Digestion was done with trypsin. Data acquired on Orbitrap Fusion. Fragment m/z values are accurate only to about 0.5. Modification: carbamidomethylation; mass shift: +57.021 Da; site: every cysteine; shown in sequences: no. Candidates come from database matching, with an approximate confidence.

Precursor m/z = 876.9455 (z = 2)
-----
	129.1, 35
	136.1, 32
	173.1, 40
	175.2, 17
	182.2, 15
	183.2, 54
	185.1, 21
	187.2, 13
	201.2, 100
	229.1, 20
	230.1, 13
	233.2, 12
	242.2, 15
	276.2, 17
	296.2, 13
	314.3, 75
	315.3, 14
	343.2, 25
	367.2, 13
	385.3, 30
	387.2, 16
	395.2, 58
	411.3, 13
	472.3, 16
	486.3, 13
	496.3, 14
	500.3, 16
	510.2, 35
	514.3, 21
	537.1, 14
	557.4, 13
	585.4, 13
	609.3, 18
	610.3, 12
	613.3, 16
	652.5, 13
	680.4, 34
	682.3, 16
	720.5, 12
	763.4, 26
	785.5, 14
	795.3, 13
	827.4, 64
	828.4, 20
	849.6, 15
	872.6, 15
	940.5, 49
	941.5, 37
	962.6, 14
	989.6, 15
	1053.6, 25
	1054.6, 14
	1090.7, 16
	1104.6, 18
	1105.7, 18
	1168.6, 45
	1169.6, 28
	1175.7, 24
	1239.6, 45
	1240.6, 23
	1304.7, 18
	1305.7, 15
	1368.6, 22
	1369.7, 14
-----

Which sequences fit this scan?
SLLAEADLIM[Oxidation]AVDGYR [99%]

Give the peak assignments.
  136.1 imm(Y)
  173.1 a(2)
  175.2 y(1)
  183.2 b(2)-H2O
  201.2 b(2)
  296.2 b(3)-H2O
  314.3 b(3)
  367.2 b(4)-H2O
  385.3 b(4)
  395.2 y(3)
  486.3 a(5)
  496.3 b(5)-H2O
  510.2 y(4)
  514.3 b(5)
  557.4 a(6)
  585.4 b(6)
  609.3 y(5)
  680.4 y(6)
  682.3 b(7)-H2O
  720.5 y(13) 2+
  785.5 a(8)
  795.3 b(8)-H2O
  827.4 y(7)
  828.4 y(7) isotope
  940.5 y(8)
  941.5 y(8) isotope
  1053.6 y(9)
  1054.6 y(9) isotope
  1168.6 y(10)
  1169.6 y(10) isotope
  1239.6 y(11)
  1240.6 y(11) isotope
  1368.6 y(12)
  1369.7 y(12) isotope